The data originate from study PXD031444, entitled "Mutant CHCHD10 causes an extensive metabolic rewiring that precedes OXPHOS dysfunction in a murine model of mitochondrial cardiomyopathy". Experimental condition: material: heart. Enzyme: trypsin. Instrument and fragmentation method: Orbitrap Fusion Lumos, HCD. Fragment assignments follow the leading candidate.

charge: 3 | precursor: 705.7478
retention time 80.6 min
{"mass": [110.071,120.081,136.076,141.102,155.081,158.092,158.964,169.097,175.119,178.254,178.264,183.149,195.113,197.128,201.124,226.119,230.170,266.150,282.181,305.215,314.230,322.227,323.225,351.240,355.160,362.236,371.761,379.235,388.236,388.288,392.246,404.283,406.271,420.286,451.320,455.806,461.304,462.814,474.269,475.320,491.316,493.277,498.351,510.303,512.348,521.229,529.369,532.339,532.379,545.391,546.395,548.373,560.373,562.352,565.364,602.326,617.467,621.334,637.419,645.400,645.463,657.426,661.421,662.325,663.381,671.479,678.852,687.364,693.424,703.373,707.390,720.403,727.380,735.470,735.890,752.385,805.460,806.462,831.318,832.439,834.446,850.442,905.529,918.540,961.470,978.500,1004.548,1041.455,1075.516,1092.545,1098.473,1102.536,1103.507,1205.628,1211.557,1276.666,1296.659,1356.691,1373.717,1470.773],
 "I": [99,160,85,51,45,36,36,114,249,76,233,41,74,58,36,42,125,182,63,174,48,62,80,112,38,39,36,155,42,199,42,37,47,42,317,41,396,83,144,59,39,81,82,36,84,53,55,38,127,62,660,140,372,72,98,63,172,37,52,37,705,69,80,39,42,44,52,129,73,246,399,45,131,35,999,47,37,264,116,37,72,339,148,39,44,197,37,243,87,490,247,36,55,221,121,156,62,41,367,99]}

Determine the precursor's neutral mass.
2114.222 Da [(m/z − 1.00728) × 3].

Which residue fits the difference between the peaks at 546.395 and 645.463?
The spacing comes out at 99.068. That corresponds to valine (V), residue mass 99.068.

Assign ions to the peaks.
imm(F) 120.08, internal PA-CO 141.10, y1-NH3 158.09, internal PA 169.10, y1 175.12, internal PP 195.11, internal VP 197.13, internal PPA 266.15, internal PAI 282.18, cleaved tag 305.22, b3-H2O++ 314.23, b4++ 371.76, internal PPAI 379.24, b5++ 420.29, b6++ 455.81, y4 474.27, internal PPAIN 493.28, b7++ 512.35, b2-NH3 529.37, internal K(+304.21)V 532.38, b2 546.40, y5 602.33, a3 617.47, internal PPAINQ 621.33, b3 645.46, y12-NH3++ 678.85, y12++ 687.36, y6 703.37, y13-NH3++ 727.38, y13++ 735.89, y7-H2O 832.44, y7 850.44, y8-NH3 961.47, y8 978.50, y9-NH3 1075.52, y9 1092.55, y10 1205.63, y11 1276.67, y12-NH3 1356.69, y12 1373.72, y13 1470.77

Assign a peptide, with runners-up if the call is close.
LK(+304.21)VPPAINQFTQALDR 99%

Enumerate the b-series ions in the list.
b2, b3, b4, b5, b6 and b7.

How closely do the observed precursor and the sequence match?
Theoretical m/z = 705.7464, thus error = +2.0 ppm.

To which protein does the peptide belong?
Large ribosomal subunit protein eL8 (Rpl7a, P12970), residues 74 to 89.